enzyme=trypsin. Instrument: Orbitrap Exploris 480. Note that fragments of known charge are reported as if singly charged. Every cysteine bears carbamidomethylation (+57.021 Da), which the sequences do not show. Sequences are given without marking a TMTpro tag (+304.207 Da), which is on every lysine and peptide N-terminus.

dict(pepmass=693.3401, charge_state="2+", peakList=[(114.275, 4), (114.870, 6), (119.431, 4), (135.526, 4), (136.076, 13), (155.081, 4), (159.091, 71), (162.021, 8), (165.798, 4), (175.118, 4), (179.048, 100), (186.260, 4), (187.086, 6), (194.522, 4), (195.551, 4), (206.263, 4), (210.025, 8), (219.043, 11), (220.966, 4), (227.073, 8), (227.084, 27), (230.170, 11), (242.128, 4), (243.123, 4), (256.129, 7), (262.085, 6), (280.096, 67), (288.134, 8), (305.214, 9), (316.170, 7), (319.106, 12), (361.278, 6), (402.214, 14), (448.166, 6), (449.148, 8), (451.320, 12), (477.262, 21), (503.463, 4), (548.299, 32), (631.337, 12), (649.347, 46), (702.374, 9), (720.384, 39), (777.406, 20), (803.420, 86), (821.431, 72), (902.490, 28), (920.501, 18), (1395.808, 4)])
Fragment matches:
ion	m/z
y1	179.05
b6-H2O	803.42
b6	821.43
W immonium	159.09
y2	280.10
b4	649.35
b5	720.38
b3	548.30
b7-H2O	902.49
b2	477.26
b7	920.50
b4-H2O	631.34
whole tag	305.21
b5-H2O	702.37
int WT	288.13
y2-H2O	262.09
y3-H2O	448.17
ID: GDATATVWTC, probability 99%
Modified residues: only the fixed ones; Formula: C53[13C]7H93N13[15N]2O20S; Error: +2.8 ppm; Bonds covered: 8 of 9; Observed mass: 1384.666 Da; Residues the ladder does not order: G1-D2